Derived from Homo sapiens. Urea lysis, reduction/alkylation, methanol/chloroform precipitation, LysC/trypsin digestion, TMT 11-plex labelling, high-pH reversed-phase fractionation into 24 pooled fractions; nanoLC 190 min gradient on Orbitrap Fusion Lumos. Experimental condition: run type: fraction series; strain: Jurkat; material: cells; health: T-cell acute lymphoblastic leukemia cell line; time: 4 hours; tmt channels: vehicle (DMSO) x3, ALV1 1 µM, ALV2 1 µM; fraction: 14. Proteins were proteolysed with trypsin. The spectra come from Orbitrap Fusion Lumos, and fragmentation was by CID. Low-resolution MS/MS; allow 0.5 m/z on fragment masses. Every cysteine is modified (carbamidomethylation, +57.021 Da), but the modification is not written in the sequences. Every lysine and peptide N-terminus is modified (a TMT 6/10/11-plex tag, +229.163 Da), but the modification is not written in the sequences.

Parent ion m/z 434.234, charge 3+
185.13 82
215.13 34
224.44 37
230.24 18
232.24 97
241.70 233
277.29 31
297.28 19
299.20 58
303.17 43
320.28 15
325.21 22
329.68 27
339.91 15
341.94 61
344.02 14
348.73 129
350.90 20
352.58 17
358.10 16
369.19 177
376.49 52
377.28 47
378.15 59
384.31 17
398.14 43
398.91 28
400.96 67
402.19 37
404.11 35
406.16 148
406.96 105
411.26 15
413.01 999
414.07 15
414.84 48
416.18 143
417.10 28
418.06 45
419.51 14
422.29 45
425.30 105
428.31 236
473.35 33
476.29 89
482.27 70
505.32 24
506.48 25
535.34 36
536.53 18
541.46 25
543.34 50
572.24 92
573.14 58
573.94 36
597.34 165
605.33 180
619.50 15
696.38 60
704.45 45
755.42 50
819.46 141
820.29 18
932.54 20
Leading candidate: M[Oxidation]VEVDLHGR - very high, 99%
Modifications: oxidation on M1 | Matched intensity: 61% | Bond coverage: 6 of 8 | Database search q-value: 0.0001 | Protein: Peregrin (BRPF1, P55201) | Location: 98-106 | Protein's organism: Homo sapiens
Peaks accounted for:
185.13	y3 2+
215.13	y2-NH3
232.24	y2
241.70	y4 2+
299.20	y5 2+
348.73	y6 2+
369.19	y3
413.01	y7 2+
428.31	prec-H2O 3+
476.29	b2
482.27	y4
535.34	b7 2+
597.34	y5
605.33	b3
696.38	y6
704.45	b4
819.46	b5
820.29	b5 isotope
932.54	b6